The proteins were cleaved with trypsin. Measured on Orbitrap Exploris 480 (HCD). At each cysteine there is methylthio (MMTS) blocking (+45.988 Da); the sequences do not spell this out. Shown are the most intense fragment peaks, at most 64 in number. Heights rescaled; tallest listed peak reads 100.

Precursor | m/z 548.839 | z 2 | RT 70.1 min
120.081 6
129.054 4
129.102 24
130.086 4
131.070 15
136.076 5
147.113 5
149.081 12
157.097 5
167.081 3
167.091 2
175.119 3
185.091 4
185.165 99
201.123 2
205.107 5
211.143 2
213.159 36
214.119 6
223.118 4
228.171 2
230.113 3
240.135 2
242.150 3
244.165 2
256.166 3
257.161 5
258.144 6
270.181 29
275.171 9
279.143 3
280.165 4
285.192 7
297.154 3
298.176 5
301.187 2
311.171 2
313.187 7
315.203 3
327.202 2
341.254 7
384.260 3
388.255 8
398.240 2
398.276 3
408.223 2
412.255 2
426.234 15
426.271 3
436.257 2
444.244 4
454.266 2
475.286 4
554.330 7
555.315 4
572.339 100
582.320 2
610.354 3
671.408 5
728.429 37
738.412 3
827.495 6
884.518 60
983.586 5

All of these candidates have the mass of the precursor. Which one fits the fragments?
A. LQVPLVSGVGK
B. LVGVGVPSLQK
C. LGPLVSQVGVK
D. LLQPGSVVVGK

Candidate B, LVGVGVPSLQK. The counts of b and y ions that match are 3 for A, 13 for B, 2 for C and 2 for D.

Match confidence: almost certain
Peak labels: y1 = 147.11, y2 = 275.17, y3 = 388.26, y4 = 475.29, y5 = 572.34, y6 = 671.41, y7 = 728.43, y8 = 827.50, y9 = 884.52, y10 = 983.59, b2 = 213.16, b3 = 270.18, b5 = 426.27, y1-H2O = 129.10, y1-NH3 = 130.09, y2-H2O = 257.16, y2-NH3 = 258.14, y5-H2O = 554.33, y5-NH3 = 555.32, y6-H2O²⁺ = 327.20, a2 = 185.17, a5 = 398.28, int VG = 157.10, int PS-H2O = 167.08, int PS = 185.09, int SL = 201.12, int GVG = 214.12, int LQ = 242.15, int VGV = 256.17, int PSL-H2O = 280.17, int PSL = 298.18, int VGVG = 313.19, int PSLQ = 426.23